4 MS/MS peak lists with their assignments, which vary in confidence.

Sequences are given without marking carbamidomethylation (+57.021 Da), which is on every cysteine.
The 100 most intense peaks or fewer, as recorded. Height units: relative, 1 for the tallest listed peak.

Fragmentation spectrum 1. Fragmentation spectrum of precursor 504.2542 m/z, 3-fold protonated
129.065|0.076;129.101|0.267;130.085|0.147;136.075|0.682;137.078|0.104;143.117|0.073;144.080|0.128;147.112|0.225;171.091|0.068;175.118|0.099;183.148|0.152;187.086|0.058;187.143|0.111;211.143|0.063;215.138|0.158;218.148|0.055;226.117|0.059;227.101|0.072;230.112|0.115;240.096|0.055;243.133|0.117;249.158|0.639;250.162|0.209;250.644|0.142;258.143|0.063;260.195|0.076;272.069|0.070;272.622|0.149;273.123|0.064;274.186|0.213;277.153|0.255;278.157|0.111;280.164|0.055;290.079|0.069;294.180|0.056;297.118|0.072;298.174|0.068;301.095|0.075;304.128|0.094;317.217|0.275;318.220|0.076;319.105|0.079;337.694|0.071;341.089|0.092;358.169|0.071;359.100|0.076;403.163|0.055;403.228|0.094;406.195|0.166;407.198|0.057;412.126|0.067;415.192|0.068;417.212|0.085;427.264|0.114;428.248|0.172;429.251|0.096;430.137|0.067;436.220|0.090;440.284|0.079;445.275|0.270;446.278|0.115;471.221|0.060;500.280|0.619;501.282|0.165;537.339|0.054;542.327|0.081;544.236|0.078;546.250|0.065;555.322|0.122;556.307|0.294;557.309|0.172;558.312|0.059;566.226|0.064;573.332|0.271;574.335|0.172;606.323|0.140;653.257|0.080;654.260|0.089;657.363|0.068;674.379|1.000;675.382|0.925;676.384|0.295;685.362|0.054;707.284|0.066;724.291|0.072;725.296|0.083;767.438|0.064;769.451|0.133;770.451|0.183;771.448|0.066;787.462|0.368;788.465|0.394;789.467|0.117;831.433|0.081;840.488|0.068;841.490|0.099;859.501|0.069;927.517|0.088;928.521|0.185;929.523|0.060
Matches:
#1 YLECSALTQQGLK, probability 75%
Matched peaks: 129.101 [y1-H2O] | 130.085 [y1-NH3] | 136.075 [immonium Y] | 137.078 [immonium Y isotope] | 147.112 [y1] | 187.143 [int. LT-CO] | 215.138 [int. LT] | 230.112 [int. TQ] | 243.133 [int. LE] | 249.158 [a2] | 250.162 [a2 isotope] | 260.195 [y2] | 272.069 [int. EC-H2O] | 277.153 [b2] | 278.157 [b2 isotope] | 290.079 [int. EC] | 301.095 [int. CSA-H2O] | 317.217 [y3] | 318.220 [y3 isotope] | 319.105 [int. CSA] | 337.694 [y6++] | 358.169 [int. TQQ] | 403.163 [int. LEC] | 406.195 [b3] | 407.198 [b3 isotope] | 415.192 [int. TQQG] | 427.264 [y4-H2O] | 428.248 [y4-NH3] | 429.251 [y4-NH3 isotope] | 445.275 [y4] | 446.278 [y4 isotope] | 556.307 [y5-NH3] | 557.309 [y5-NH3 isotope] | 558.312 [y5-NH3 2nd isotope] | 566.226 [b4] | 573.332 [y5] | 574.335 [y5 isotope] | 653.257 [b5] | 674.379 [y6] | 724.291 [b6] | 769.451 [y7-H2O] | 787.462 [y7] | 840.488 [y8-H2O] | 927.517 [y9-H2O]

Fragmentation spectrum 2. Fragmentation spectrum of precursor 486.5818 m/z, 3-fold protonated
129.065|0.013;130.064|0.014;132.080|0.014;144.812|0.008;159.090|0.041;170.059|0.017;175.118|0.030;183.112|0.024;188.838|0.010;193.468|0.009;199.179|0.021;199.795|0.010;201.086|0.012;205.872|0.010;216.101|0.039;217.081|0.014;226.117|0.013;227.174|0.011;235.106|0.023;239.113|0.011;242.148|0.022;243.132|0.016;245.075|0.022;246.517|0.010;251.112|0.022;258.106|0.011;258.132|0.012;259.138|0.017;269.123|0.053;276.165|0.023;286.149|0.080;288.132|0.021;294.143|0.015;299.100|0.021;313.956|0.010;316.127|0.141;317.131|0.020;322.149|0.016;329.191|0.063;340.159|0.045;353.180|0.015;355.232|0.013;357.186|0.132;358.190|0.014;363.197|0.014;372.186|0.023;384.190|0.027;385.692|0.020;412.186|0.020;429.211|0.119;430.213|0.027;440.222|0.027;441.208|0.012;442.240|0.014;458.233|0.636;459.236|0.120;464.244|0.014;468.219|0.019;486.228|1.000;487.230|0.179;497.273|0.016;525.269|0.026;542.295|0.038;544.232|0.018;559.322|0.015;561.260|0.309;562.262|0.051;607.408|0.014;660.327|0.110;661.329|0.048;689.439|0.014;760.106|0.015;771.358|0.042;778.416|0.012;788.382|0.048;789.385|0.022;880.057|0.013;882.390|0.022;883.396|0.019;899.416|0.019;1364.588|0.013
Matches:
#1 WELLQQVN[-17.0265]TSTR, probability 75%
Matched peaks: 159.090 [immonium W] | 175.118 [y1] | 259.138 [y2-NH3] | 276.165 [y2] | 288.132 [a2] | 316.127 [b2] | 317.131 [b2 isotope] | 355.232 [int. LLQ] | 363.197 [y3] | 385.692 [y7-H2O++] | 429.211 [b3] | 430.213 [b3 isotope] | 464.244 [y4] | 542.295 [b4] | 544.232 [y5-NH3] | 561.260 [y5] | 562.262 [y5 isotope] | 660.327 [y6] | 661.329 [y6 isotope] | 771.358 [y7-NH3] | 788.382 [y7] | 789.385 [y7 isotope] | 899.416 [y8-NH3]

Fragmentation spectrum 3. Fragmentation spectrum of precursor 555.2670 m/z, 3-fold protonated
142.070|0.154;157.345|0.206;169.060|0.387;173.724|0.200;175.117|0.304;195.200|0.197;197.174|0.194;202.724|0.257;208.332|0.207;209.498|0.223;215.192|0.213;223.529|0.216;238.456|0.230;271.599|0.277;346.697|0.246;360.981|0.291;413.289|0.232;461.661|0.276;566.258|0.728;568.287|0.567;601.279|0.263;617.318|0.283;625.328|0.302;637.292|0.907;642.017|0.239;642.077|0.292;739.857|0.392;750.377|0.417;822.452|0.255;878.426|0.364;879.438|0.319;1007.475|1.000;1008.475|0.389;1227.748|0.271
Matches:
#1 GQDDLKEQLAM[+31.9898]VER, probability 85%
Modified residues: dioxidation on M11
Chemical formula: C67H114N20O27S
Share of listed intensity explained: 48%
Bond coverage: 8 of 13
Protein match: Myosin-4 (Myh4, Q5SX39)
Protein's organism: Mus musculus
Matched peaks: 169.060 [b2-NH3] | 175.117 [y1] | 566.258 [y4] | 568.287 [y9++] | 637.292 [y5] | 739.857 [y12++] | 750.377 [y6] | 878.426 [y7] | 1007.475 [y8] | 1008.475 [y8 isotope]

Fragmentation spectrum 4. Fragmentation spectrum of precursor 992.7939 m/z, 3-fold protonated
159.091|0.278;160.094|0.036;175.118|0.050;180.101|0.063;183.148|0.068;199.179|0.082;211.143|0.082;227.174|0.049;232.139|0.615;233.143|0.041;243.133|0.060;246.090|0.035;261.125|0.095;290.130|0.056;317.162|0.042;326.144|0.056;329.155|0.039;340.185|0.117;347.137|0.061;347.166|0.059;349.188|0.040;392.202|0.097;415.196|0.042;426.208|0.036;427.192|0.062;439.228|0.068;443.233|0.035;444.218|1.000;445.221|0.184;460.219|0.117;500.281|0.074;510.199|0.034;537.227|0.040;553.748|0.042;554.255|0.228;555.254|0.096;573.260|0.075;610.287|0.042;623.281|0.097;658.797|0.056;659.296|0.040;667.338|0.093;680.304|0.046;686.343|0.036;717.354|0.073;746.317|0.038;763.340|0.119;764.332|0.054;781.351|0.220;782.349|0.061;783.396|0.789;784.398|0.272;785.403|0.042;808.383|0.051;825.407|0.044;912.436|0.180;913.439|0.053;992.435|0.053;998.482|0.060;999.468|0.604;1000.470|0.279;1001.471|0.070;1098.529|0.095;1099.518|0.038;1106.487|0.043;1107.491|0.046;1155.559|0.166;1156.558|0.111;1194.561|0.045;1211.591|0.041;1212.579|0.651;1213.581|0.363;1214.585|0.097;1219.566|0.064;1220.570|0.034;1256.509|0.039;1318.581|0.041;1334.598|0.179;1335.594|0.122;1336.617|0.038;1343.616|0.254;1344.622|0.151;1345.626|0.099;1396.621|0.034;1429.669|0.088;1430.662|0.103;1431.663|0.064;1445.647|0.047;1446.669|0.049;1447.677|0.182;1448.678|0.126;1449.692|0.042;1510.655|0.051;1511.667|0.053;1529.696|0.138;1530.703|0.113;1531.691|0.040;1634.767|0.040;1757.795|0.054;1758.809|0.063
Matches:
#1 LM[+15.9949]AQYGTPNNIDIWMGGVSEPLEPN[+0.9840]GR, probability 99%
Modified residues: oxidation on M2 and deamidation on N25
Chemical formula: C129H198N34O43S2
Share of listed intensity explained: 87%
Bond coverage: 22 of 26
Protein match: Myeloperoxidase (Mpo, P11247)
Protein's organism: Mus musculus
Matched peaks: 159.091 [immonium W] | 160.094 [immonium W isotope] | 175.118 [y1] | 183.148 [int. PL-CO] | 211.143 [int. PL] | 232.139 [y2] | 233.143 [y2 isotope] | 243.133 [int. LE] | 246.090 [int. MGG] | 261.125 [b2] | 326.144 [int. PNN] | 329.155 [y3-H2O] | 340.185 [int. EPL] | 347.137 [int. M[+15.9949]AQ] | 347.166 [y3] | 392.202 [y7++] | 415.196 [int. DIW] | 426.208 [y4-H2O] | 427.192 [y4-NH3] | 439.228 [int. PNNI] | 444.218 [y4] | 445.221 [y4 isotope] | 460.219 [b4] | 510.199 [int. M[+15.9949]AQY] | 554.255 [int. PNNID] | 555.254 [int. PNNID isotope] | 573.260 [y5] | 623.281 [b5] | 667.338 [int. PNNIDI] | 680.304 [b6] | 686.343 [y6] | 717.354 [b7-CH4SO] | 763.340 [b7-H2O] | 781.351 [b7] | 782.349 [b7 isotope] | 783.396 [y7] | 784.398 [y7 isotope] | 785.403 [y7 2nd isotope] | 912.436 [y8] | 913.439 [y8 isotope] | 999.468 [y9] | 1000.470 [y9 isotope] | 1001.471 [y9 2nd isotope] | 1098.529 [y10] | 1106.487 [b10] | 1107.491 [b10 isotope] | 1155.559 [y11] | 1156.558 [y11 isotope] | 1194.561 [y12-H2O] | 1212.579 [y12] | 1213.581 [y12 isotope] | 1214.585 [y12 2nd isotope] | 1219.566 [b11] | 1220.570 [b11 isotope] | 1334.598 [b12] | 1335.594 [b12 isotope] | 1343.616 [y13] | 1344.622 [y13 isotope] | 1345.626 [y13 2nd isotope] | 1429.669 [b13-H2O] | 1430.662 [b13-NH3] | 1431.663 [b13-NH3 isotope] | 1447.677 [b13] | 1448.678 [b13 isotope] | 1449.692 [b13 2nd isotope] | 1529.696 [y14] | 1530.703 [y14 isotope] | 1757.795 [y16] | 1758.809 [y16 isotope]

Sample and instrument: Species: Mus musculus. Sample conditions: material: neutrophils; treatment: fMLP; bait GST-Rac1-G15A; extract: GST-Rac1-G15A pull-down, high-pH reversed-phase fractions. Enzyme used for proteolysis: trypsin. Instrument: Orbitrap Fusion Lumos, HCD.